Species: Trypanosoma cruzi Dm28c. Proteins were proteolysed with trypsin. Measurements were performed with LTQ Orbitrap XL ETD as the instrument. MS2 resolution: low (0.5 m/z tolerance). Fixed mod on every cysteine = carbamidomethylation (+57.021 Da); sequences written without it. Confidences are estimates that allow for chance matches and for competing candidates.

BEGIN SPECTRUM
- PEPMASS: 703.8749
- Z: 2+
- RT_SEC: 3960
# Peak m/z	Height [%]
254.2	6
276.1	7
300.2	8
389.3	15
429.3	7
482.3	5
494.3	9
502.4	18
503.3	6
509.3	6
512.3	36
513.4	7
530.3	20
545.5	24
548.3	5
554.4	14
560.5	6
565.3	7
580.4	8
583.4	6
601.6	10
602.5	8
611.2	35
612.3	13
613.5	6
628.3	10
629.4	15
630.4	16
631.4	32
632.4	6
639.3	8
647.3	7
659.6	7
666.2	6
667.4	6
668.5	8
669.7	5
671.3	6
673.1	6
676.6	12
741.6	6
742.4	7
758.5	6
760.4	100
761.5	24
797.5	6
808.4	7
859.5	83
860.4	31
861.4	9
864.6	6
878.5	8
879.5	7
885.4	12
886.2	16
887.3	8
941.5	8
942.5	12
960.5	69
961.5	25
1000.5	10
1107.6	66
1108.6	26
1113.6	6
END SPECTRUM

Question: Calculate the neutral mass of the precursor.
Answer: 1405.735 Da, from (m/z − 1.00728) × 2.

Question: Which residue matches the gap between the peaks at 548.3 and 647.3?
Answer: Difference 99.0, in line with valine (V) (residue mass 99.1).

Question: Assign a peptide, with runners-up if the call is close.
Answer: EGIFTVEELIEK (99%)

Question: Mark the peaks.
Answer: 276.1 (y2), 389.3 (y3), 502.4 (y4), 631.4 (y5), 760.4 (y6), 859.5 (y7), 960.5 (y8), 1107.6 (y9), 554.4 (y9^2+), 611.2 (y10^2+), 639.3 (y11^2+), 300.2 (b3), 548.3 (b5), 647.3 (b6), 742.4 (y6-H2O), 942.5 (y8-H2O), 545.5 (y9-H2O^2+), 429.3 (b4-H2O), 530.3 (b5-H2O), 629.4 (b6-H2O), 758.5 (b7-H2O), 1000.5 (b9-H2O), 1113.6 (b10-H2O), 503.3 (y4 isotope), 632.4 (y5 isotope), 761.5 (y6 isotope), 860.4 (y7 isotope), 961.5 (y8 isotope), 1108.6 (y9 isotope)